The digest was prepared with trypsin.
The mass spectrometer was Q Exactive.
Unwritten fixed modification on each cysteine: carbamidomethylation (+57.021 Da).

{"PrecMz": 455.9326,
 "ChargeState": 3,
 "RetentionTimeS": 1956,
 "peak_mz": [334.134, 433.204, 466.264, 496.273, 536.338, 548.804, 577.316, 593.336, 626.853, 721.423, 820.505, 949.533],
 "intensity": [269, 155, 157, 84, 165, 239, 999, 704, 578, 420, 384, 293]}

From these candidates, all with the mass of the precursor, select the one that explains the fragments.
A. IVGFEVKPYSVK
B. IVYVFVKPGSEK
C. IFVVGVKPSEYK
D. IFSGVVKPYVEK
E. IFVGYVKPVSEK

Answer: A

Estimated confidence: 99%
Annotation:
- 433.204: VGFE internal
- 466.264: y8-18^2+
- 496.273: y4
- 548.804: y9^2+
- 577.316: y10^2+
- 593.336: y5
- 626.853: y11^2+
- 721.423: y6
- 820.505: y7
- 949.533: y8